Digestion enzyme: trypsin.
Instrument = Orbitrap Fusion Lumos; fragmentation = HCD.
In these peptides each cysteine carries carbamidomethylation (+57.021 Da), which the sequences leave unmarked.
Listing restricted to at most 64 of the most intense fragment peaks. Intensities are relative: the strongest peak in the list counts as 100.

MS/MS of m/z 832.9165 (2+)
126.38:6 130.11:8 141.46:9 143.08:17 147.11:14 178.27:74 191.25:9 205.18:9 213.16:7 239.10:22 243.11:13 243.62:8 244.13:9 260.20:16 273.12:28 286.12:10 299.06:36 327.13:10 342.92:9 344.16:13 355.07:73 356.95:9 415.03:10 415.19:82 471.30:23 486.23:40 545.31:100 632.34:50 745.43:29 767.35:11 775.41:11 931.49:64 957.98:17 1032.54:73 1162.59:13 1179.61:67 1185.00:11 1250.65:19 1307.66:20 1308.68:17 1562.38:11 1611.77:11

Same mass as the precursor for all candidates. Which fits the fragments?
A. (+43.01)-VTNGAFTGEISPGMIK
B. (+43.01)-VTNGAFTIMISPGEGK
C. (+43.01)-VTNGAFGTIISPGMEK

The peptide is (+43.01)-VTNGAFTGEISPGMIK (A). Matches among the b and y ions: 14 for A, 10 for B and 9 for C.

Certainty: 90%
Assignments:
- 143.08: b1+
- 147.11: y1+
- 243.11: int NGA
- 244.13: b2+
- 260.20: y2+
- 273.12: int TNG
- 344.16: int TNGA
- 415.19: b4+
- 486.23: b5+
- 545.31: y5+
- 632.34: y6+
- 745.43: y7+
- 931.49: y9+
- 1032.54: y10+
- 1162.59: y11-NH3+
- 1179.61: y11+
- 1250.65: y12+
- 1307.66: y13+